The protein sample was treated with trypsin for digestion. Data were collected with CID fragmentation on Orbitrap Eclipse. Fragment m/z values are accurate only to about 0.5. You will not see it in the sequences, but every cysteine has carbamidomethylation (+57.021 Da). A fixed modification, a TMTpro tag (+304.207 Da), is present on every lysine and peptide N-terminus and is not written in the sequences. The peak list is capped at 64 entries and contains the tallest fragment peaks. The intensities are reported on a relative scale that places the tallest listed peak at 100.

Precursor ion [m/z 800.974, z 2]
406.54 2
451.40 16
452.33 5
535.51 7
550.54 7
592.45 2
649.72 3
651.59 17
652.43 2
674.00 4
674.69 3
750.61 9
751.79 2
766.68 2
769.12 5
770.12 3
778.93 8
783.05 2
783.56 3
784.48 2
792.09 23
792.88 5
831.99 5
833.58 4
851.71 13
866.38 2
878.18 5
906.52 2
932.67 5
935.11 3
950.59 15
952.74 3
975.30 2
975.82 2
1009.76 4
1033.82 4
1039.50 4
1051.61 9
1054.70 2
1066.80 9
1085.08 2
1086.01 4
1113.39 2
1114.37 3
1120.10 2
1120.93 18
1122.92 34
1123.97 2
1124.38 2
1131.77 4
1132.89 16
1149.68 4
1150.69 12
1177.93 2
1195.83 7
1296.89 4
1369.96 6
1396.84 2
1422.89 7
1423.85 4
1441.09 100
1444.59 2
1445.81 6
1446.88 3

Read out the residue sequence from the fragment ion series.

The precursor has m/z 800.974 and charge 2+, which gives a neutral mass of 1599.933 Da.

Beginning at water plus a proton (19.018), read the y ions from the C-terminus:
y1 451.40: +432.38 = K(+304.21)
y2 550.54: +99.14 = V
y3 651.59: +101.05 = T
y5 851.71: +200.12 = a gap, perhaps A + E, or L/I + S, or T + V
y6 952.74: +101.03 = T
y7 1009.76: +57.02 = G
y8 1066.80: +57.04 = G
y9 1195.83: +129.03 = E
From: last y ion; to: whole peptide (MH+); difference: 405.11 = T with the terminal +304.21

Take a proton (1.007) as the start and read the b series from the N-terminus:
b1 406.54: +405.53 = T with the terminal +304.21
b2 535.51: +128.97 = E
b3 592.45: +56.94 = G
b 950.59: +358.14 = a gap, not read here
b 1051.61: +101.02 = T
b 1150.69: +99.08 = V
From the end of the b ladder to the whole peptide (MH+, less water): 432.24 = K(+304.21)

These singly charged ions give only part of the sequence: TEGGT(200.12 Da)TVK.

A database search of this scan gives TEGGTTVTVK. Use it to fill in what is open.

TV weighs 200.116, for the gap of 200.12.
Whole peptide: calculated 1599.933 Da, measured 1599.933.

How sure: 0.99
Peak annotations: 451.40: y1 | 550.54: y2 | 651.59: y3 | 851.71: y5 | 952.74: y6 | 1009.76: y7 | 1066.80: y8 | 1195.83: y9 | 406.54: b1 | 535.51: b2 | 592.45: b3 | 950.59: b7 | 1051.61: b8 | 1150.69: b9 | 932.67: b7-H2O | 1033.82: b8-H2O | 1132.89: b9-H2O | 1122.92: a9 | 750.61: y4 or b5 | 792.09: precursor-H2O^2+ | 452.33: y1 isotope | 652.43: y3 isotope